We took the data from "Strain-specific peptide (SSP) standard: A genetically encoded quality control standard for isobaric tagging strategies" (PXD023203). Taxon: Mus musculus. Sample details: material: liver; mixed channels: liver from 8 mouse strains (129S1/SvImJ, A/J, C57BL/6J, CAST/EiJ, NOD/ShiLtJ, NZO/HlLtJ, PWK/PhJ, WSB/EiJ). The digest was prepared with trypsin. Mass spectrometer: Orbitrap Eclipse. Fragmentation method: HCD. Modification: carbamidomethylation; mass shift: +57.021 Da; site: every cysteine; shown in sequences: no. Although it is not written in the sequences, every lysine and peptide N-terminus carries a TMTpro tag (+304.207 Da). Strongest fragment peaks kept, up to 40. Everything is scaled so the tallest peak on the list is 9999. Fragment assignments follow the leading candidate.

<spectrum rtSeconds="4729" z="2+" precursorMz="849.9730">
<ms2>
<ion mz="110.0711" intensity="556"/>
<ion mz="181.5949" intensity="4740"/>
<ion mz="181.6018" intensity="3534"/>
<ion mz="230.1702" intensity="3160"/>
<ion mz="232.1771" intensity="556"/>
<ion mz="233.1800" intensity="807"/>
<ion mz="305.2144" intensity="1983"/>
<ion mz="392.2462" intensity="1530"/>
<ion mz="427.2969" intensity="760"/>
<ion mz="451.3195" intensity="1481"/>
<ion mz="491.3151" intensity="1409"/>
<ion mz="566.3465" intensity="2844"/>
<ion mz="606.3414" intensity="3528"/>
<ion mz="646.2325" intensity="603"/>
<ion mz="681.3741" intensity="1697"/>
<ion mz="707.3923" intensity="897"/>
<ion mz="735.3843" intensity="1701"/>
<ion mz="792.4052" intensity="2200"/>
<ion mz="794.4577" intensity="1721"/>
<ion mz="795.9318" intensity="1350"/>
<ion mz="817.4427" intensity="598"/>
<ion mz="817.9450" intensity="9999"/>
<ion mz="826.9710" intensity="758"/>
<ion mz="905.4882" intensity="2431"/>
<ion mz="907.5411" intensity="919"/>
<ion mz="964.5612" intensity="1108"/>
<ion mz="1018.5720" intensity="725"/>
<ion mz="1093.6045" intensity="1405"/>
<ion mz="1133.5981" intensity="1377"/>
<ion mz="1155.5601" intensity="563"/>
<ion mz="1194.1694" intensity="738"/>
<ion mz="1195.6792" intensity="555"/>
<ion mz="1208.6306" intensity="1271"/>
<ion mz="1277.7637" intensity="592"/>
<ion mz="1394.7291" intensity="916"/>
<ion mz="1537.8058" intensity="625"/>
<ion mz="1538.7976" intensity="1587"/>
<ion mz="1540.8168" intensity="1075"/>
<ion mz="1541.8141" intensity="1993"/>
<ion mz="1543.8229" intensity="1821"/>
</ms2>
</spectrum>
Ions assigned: {"606.3414": "b(3)", "566.3465": "y(2)", "905.4882": "b(6)", "792.4052": "b(5)", "305.2144": "whole tag", "794.4577": "y(4)", "735.3843": "b(4)", "681.3741": "y(3)", "392.2462": "b(1)", "451.3195": "y(1)", "491.3151": "b(2)", "1093.6045": "y(7)", "1133.5981": "b(8)", "1208.6306": "y(8)", "964.5612": "y(6)", "907.5411": "y(5)", "707.3923": "a(4)", "1018.5720": "b(7)"}
Possible identities:
1. SVDEGLLDS(+27.99)K 90%
Chemical formula: C61[13C]14H125N13[15N]4O26
Precursor error: -1.1 ppm
Explained intensity: 44%
Backbone bonds with an ion: 9 of 9
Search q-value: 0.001
Protein: Guanidino acid hydrolase, mitochondrial (Agmat, A2AS89)
Residues: 214-223
Neutral mass: 1697.931 Da
Order not fixed by the main ion series: none